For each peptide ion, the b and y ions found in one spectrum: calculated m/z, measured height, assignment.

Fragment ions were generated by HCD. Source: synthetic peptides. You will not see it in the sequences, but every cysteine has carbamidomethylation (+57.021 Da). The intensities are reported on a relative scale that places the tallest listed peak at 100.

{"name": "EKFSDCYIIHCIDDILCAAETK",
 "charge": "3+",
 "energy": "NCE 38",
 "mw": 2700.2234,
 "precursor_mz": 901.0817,
 "peaks": [[147.1128, 36.4, "y1"], [248.1605, 100.0, "y2"], [258.1448, 27.1, "b2"], [377.2031, 27.2, "y3"], [405.2133, 64.5, "b3"], [448.2402, 45.7, "y4"], [492.2453, 7.9, "b4"], [519.2773, 38.0, "y5"], [607.2722, 7.3, "b5"], [679.3079, 55.8, "y6"], [773.3554, 18.1, "y13(2+)"], [792.3920, 32.5, "y7"], [886.4395, 4.7, "y15(2+)"], [898.8846, 15.2, "b14(2+)"], [905.4761, 16.6, "y8"], [930.3662, 6.2, "b7"], [955.4266, 6.4, "b15(2+)"], [1020.5031, 17.7, "y9"], [1043.4503, 6.4, "b8"], [1135.5299, 22.9, "y10"], [1156.5343, 6.0, "b9"], [1248.6140, 20.5, "y11"], [1408.6447, 24.2, "y12"], [1545.7036, 19.2, "y13"], [1658.7876, 7.6, "y14"]]}

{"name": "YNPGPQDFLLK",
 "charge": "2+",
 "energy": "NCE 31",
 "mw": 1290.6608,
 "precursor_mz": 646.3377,
 "peaks": [[147.1128, 7.3, "y1"], [260.1969, 5.4, "y2"], [278.1135, 16.7, "b2"], [373.2809, 1.3, "y3"], [430.7475, 14.5, "y7(2+)"], [432.1878, 1.0, "b4"], [459.2582, 2.8, "y8(2+)"], [507.7846, 100.0, "y9(2+)"], [520.3494, 7.6, "y4"], [564.8060, 1.5, "y10(2+)"], [635.3763, 3.4, "y5"], [763.4349, 1.4, "y6"], [860.4876, 13.5, "y7"], [917.5091, 16.3, "y8"], [1014.5618, 40.8, "y9"], [1128.6047, 0.4, "y10"]]}

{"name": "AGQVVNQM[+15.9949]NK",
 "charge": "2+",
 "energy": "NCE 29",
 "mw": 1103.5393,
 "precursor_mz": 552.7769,
 "peaks": [[129.0659, 14.9, "b2"], [147.1128, 15.1, "y1"], [257.1244, 75.3, "b3"], [261.1557, 6.8, "y2"], [356.1928, 29.7, "b4"], [408.1911, 14.2, "y3"], [455.2613, 6.3, "b5"], [488.7477, 5.0, "y8(2+)"], [536.2497, 4.5, "y4"], [650.2927, 68.3, "y5"], [749.3610, 100.0, "y6"], [848.4294, 52.9, "y7"]]}

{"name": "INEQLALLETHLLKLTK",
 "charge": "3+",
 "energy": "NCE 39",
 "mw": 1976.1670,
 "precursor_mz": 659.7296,
 "peaks": [[147.1128, 89.7, "y1"], [228.1343, 100.0, "b2"], [248.1605, 60.2, "y2"], [357.1768, 36.6, "b3"], [361.2445, 31.2, "y3"], [485.2354, 16.8, "b4"], [489.3395, 33.7, "y4"], [598.3741, 14.6, "y10(2+)"], [602.4236, 23.9, "y5"], [654.9161, 9.5, "y11(2+)"], [690.4347, 17.8, "y12(2+)"], [715.5076, 25.9, "y6"], [852.5665, 24.8, "y7"], [953.6143, 29.7, "y8"], [1082.6569, 24.8, "y9"], [1195.7408, 28.1, "y10"], [1308.8250, 13.9, "y11"], [1379.8621, 11.3, "y12"]]}

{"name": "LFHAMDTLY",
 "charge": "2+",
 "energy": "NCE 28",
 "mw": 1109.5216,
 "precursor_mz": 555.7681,
 "peaks": [[182.0812, 100.0, "y1"], [261.1598, 0.8, "b2"], [295.1652, 15.4, "y2"], [358.1653, 0.9, "b6(2+)"], [398.2187, 6.4, "b3"], [408.6891, 6.3, "b7(2+)"], [465.2311, 2.7, "b8(2+)"], [469.2558, 11.3, "b4"], [600.2963, 7.5, "b5"], [715.3232, 14.8, "b6"], [816.3709, 76.1, "b7"], [850.3763, 0.8, "y7"], [929.4550, 42.8, "b8"], [997.4448, 0.8, "y8"]]}

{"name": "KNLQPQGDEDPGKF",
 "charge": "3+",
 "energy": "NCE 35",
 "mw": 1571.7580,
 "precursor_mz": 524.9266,
 "peaks": [[166.0863, 8.1, "y1"], [224.6314, 13.7, "y4(2+)"], [242.6475, 2.7, "b4(2+)"], [243.1452, 6.6, "b2"], [282.1448, 1.1, "y5(2+)"], [291.1739, 3.3, "b5(2+)"], [294.1812, 16.5, "y2"], [351.2027, 10.9, "y3"], [356.2292, 10.2, "b3"], [383.7140, 1.3, "b7(2+)"], [448.2554, 100.0, "y4"], [484.2878, 35.4, "b4"], [545.2460, 8.7, "y10(2+)"], [563.2824, 5.7, "y5"], [581.3406, 6.2, "b5"], [692.3250, 5.5, "y6"], [709.3992, 2.9, "b6"], [766.4206, 1.0, "b7"], [807.3519, 2.5, "y7"], [864.3734, 17.7, "y8"], [881.4476, 1.5, "b8"], [992.4319, 0.7, "y9"], [1010.4902, 0.3, "b9"], [1089.4847, 0.6, "y10"], [1125.5171, 1.0, "b10"]]}

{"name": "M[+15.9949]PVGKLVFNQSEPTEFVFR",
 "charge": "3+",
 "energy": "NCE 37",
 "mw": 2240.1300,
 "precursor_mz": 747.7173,
 "peaks": [[175.1190, 19.6, "y1"], [245.0954, 12.1, "b2"], [322.1874, 9.1, "y2"], [344.1638, 11.7, "b3"], [401.1853, 1.8, "b4"], [421.2558, 6.8, "y3"], [444.7542, 1.9, "b8(2+)"], [448.2372, 8.3, "y7(2+)"], [501.7757, 1.1, "b9(2+)"], [529.2803, 2.6, "b5"], [556.2745, 1.3, "y9(2+)"], [568.3242, 24.9, "y4"], [642.3643, 5.7, "b6"], [697.3668, 16.7, "y5"], [741.4327, 5.6, "b7"], [798.4145, 23.1, "y6"], [800.3937, 1.2, "y13(2+)"], [888.5012, 1.9, "b8"], [895.4672, 100.0, "y7"], [949.4940, 0.9, "y16(2+)"], [1002.5441, 1.0, "b9"], [1024.5098, 13.6, "y8"], [1111.5419, 23.0, "y9"], [1239.6005, 3.2, "y10"], [1353.6433, 3.2, "y11"], [1500.7118, 2.2, "y12"], [1599.7802, 1.1, "y13"]]}

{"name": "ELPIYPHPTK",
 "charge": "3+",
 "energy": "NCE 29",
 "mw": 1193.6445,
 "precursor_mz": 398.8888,
 "peaks": [[147.1128, 19.1, "y1"], [173.1103, 9.8, "y3(2+)"], [241.6397, 7.5, "y4(2+)"], [243.1339, 11.0, "b2"], [248.1605, 14.8, "y2"], [290.1661, 16.5, "y5(2+)"], [345.2133, 100.0, "y3"], [371.6978, 14.3, "y6(2+)"], [428.2398, 2.6, "y7(2+)"], [476.7662, 28.9, "y8(2+)"], [482.2722, 33.3, "y4"], [579.3250, 69.5, "y5"], [742.3882, 64.0, "y6"], [855.4723, 24.3, "y7"]]}